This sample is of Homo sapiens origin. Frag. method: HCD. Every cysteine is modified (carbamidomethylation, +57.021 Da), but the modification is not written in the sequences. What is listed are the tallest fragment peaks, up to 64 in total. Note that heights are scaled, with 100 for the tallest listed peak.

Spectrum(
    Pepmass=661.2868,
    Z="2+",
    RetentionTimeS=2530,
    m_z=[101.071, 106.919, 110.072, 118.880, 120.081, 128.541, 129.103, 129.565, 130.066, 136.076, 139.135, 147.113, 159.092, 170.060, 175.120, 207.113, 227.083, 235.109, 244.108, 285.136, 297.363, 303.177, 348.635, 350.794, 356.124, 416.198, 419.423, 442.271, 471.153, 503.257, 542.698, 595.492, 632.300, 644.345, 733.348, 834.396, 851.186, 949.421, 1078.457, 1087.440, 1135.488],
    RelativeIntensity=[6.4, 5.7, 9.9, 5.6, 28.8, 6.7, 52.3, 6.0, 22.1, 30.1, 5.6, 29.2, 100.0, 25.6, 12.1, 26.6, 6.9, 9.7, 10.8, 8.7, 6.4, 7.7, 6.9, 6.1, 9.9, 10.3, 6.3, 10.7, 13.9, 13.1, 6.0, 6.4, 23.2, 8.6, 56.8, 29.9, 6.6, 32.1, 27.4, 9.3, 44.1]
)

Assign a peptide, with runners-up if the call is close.
- WGEDTTEEAQR | confident

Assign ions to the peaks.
{"imm(Q)": 101.07, "imm(W)": 159.09, "y1": 175.12, "b2": 244.11, "y2": 303.18, "y4": 503.26, "y5": 632.30, "y6": 733.35, "y7": 834.40, "y8": 949.42, "y9": 1078.46, "y10": 1135.49}